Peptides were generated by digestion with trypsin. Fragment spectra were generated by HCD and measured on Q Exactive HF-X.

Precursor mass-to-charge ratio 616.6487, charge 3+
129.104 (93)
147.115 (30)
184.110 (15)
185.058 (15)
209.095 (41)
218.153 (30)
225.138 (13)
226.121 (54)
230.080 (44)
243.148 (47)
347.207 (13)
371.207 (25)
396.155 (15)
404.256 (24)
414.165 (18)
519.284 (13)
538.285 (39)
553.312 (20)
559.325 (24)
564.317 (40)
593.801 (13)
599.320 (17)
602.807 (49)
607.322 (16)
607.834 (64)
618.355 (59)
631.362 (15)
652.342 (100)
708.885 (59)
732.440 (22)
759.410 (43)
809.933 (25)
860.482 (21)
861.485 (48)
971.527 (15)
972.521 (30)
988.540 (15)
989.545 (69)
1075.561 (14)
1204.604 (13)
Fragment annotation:
230.080	b2
347.207	y3
414.165	b4-18
538.285	y11^2
593.801	y12-18^2
602.807	y12^2
631.362	y6
652.342	y13^2
708.885	y14^2
759.410	y15^2
809.933	y16^2
1075.561	y11
1204.604	y12
Candidates, best first:
1. DNTTIVEGSGDKNAVATR, 0.90
PTMs: none
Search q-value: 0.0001
Residues the ladder does not order: D1-N2, G8-K12, N13-V15, A16-R18